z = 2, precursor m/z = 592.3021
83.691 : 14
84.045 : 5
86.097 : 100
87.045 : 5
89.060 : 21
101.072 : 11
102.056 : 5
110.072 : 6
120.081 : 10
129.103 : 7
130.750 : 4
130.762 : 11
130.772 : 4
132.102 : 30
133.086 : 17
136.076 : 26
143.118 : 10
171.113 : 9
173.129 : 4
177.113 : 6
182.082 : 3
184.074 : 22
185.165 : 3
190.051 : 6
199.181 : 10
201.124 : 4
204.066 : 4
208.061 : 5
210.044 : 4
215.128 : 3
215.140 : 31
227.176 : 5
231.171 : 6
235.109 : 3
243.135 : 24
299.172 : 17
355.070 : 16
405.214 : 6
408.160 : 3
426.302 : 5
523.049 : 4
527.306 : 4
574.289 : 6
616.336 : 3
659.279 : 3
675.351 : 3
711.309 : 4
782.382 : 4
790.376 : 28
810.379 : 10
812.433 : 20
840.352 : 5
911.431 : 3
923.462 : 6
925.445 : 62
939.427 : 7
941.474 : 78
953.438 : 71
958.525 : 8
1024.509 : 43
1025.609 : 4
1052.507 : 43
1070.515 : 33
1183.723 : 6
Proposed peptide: IEEFRDYVL
P(correct): 99%
Also possible: -
Theoretical neutral mass: 1182.5921 Da | Species: Homo sapiens | Order not shown by the fragments: F4-R5
Fragment matches:
132.102 → y1
231.171 → y2
812.433 → y6
941.474 → y7
1070.515 → y8
243.135 → b2
675.351 → b5
790.376 → b6
953.438 → b7
1052.507 → b8
923.462 → y7-H2O
215.140 → a2
925.445 → a7
1024.509 → a8
84.045 → E-H2O immonium
86.097 → L/I immonium
102.056 → E immonium
120.081 → F immonium
136.076 → Y immonium

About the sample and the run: The sample comes from Homo sapiens. Sample conditions: strain: hiPSC22; material: cells; treatment: interferon gamma; dose: 40 ng/mL; time: 72 hours; extract: MHC class I immunoprecipitation (W6/32). Sample preparation did not include digestion with a protease. Data were collected on Q Exactive HF.